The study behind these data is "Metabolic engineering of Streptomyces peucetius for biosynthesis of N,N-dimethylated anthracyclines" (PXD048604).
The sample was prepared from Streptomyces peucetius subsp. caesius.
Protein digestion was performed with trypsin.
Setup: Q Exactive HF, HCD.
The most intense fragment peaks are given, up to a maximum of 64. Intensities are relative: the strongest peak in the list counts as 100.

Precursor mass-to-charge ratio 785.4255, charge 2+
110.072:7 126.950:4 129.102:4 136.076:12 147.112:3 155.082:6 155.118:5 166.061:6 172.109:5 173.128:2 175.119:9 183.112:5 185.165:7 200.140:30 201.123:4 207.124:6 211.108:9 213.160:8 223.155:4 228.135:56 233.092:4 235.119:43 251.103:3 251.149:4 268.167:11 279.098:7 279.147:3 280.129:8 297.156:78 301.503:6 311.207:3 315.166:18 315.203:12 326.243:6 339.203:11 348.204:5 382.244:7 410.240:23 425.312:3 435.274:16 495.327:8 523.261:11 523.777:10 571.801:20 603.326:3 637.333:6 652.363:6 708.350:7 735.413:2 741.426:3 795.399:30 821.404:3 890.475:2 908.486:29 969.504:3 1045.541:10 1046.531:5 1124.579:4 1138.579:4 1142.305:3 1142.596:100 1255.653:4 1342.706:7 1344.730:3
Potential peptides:
1. NLSIPHISTGDLFR (0.99)
Modifications: none; Chemical formula: C70H112N20O21; Matched intensity: 70%; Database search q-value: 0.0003; Taxon: Streptomyces peucetius; Residues the ladder does not order: N1-L2, S8-D11, L12-F13
Fragment ions: 110.07 [H immonium], 173.13 [internal LS-CO], 175.12 [y1], 183.11 [internal LS-H2O], 200.14 [a2], 201.12 [internal LS], 207.12 [internal PH-CO], 211.11 [b2-NH3], 223.16 [internal HI-CO], 228.14 [b2], 235.12 [internal PH], 251.15 [internal HI], 297.16 [b3-H2O], 315.17 [b3], 348.20 [internal IPH], 410.24 [b4-H2O], 435.27 [y3], 571.80 [y10^2], 795.40 [y7], 890.48 [y8-H2O], 908.49 [y8], 1045.54 [y9], 1124.58 [y10-H2O], 1142.60 [y10], 1342.71 [y12]